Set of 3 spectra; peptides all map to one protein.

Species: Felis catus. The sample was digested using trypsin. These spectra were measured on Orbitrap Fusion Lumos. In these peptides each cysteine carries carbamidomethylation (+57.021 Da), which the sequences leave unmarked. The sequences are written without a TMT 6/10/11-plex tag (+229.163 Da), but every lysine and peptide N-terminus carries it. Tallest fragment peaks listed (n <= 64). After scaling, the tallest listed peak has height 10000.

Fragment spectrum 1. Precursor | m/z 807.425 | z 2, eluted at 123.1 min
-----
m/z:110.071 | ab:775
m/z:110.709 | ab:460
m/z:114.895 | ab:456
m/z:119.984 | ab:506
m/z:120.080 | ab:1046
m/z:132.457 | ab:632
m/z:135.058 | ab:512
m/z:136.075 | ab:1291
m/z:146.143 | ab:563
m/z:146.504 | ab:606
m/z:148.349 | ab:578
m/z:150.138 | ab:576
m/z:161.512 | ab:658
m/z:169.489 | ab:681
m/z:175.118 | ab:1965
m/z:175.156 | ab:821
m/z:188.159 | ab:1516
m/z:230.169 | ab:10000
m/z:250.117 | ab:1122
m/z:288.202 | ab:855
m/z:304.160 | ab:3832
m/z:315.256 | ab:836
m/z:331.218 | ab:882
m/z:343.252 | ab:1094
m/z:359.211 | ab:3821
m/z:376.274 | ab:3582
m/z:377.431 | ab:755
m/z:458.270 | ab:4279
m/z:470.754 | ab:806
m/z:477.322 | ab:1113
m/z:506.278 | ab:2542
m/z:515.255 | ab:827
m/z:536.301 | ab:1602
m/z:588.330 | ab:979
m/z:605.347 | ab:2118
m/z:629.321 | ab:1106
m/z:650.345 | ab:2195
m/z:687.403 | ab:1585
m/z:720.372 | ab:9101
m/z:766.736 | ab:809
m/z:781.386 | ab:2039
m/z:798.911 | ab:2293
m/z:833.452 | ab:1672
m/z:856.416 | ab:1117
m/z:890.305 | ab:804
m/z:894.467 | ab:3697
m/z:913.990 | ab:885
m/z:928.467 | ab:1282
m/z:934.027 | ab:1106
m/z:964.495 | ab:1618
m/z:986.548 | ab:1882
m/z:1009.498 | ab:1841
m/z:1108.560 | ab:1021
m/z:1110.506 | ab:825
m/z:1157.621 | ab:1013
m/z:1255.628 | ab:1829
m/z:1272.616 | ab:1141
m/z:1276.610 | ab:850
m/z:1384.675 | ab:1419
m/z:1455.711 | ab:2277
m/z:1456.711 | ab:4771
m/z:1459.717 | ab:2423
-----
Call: EFVDLMNCK, almost certain
Fragment matches:
- 120.08: Imm-F
- 230.17: intact tag
- 331.22: a1
- 359.21: b1
- 376.27: y1
- 506.28: b2
- 536.30: y2
- 605.35: b3
- 650.35: y3
- 720.37: b4
- 781.39: y4
- 798.91: p-NH3 2+
- 833.45: b5
- 894.47: y5
- 964.50: b6
- 1009.50: y6
- 1108.56: y7
- 1255.63: y8

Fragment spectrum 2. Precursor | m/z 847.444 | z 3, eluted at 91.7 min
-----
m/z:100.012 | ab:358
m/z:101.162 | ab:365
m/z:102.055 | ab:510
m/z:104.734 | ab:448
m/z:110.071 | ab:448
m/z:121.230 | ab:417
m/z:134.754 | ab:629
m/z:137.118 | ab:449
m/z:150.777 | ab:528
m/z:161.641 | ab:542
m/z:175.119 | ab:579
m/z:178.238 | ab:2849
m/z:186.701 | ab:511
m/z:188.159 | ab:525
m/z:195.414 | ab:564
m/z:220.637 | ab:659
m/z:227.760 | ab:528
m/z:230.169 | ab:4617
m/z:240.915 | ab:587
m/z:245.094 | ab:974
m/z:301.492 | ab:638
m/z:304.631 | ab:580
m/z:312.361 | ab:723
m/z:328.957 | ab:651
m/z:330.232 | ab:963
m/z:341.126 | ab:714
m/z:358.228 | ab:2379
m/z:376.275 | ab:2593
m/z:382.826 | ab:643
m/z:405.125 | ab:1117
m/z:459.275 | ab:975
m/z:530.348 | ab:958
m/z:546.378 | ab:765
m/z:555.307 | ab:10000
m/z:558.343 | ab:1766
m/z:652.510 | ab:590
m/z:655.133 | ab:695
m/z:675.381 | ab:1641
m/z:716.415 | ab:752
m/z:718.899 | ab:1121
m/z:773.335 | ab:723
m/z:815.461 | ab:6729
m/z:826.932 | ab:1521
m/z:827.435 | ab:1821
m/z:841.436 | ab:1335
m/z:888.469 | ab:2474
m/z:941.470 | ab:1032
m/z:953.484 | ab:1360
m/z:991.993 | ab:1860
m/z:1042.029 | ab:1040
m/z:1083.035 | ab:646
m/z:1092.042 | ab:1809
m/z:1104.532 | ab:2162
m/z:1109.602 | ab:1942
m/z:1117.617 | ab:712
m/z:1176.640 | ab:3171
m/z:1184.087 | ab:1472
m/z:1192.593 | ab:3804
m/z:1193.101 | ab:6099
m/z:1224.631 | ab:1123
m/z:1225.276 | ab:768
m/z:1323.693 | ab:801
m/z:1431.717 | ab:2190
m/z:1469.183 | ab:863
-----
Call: QTVTGGDSEIVDGFNVCRK, almost certain
Fragment matches:
- 102.06: Imm-E
- 230.17: intact tag
- 330.23: a1
- 358.23: b1
- 376.28: y1
- 459.28: b2
- 530.35: a3
- 555.31: y7 2+
- 558.34: b3
- 675.38: y3-NH3
- 716.42: b5
- 718.90: y10 2+
- 826.93: y12 2+
- 827.44: y12 2+ isotope
- 841.44: p-H2O 3+
- 888.47: b7
- 941.47: y15 2+
- 991.99: y16 2+
- 1083.04: b18 2+
- 1092.04: y18 2+
- 1104.53: b9
- 1109.60: y7
- 1224.63: y8
- 1323.69: y9
- 1431.72: b12

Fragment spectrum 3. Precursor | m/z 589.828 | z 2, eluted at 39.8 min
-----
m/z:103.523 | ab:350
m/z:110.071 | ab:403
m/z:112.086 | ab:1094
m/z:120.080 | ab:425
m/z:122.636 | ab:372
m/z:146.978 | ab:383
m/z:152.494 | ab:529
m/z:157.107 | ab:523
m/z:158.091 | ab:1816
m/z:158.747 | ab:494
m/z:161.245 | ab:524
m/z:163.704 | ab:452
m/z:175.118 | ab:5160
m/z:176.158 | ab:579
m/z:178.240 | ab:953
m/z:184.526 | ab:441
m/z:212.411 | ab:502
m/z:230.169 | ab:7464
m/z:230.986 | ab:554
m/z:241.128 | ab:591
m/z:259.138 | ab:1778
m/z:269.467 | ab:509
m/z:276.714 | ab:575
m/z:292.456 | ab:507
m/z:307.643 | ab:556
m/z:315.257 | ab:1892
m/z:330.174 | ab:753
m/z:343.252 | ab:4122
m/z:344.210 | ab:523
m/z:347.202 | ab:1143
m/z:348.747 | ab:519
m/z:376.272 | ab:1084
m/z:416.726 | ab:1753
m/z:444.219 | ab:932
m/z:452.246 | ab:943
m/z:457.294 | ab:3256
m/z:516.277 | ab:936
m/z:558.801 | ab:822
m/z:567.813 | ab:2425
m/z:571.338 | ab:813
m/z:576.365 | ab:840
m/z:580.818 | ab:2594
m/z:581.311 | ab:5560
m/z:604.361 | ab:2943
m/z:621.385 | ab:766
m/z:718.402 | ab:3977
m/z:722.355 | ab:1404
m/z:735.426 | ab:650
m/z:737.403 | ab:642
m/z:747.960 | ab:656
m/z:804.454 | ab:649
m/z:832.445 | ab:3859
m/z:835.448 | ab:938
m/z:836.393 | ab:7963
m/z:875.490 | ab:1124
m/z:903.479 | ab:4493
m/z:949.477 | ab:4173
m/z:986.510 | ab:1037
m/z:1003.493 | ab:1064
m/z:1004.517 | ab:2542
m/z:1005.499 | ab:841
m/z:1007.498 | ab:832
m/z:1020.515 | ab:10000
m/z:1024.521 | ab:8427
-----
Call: INFNNATR, almost certain
Fragment matches:
- 112.09: Imm-R-NH3
- 120.08: Imm-F
- 157.11: y1-H2O
- 158.09: y1-NH3
- 175.12: y1
- 230.17: intact tag
- 259.14: y2-NH3
- 315.26: a1
- 330.17: y3-NH3
- 343.25: b1
- 347.20: y3
- 444.22: y4-NH3
- 457.29: b2
- 576.37: a3
- 580.82: p-H2O 2+
- 581.31: p-NH3 2+
- 604.36: b3
- 718.40: b4
- 722.36: y6
- 804.45: a5
- 832.45: b5
- 836.39: y7
- 875.49: a6
- 903.48: b6
- 986.51: b7-H2O

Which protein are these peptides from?
gamma-butyrobetaine dioxygenase (BBOX1, A0ABI7XT10).

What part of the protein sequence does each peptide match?
QTVTGGDSEIVDGFNVCRK (222-240), INFNNATR (289-296), EFVDLMNCK (316-324).

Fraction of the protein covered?
36 of 387 residues; coverage 9%.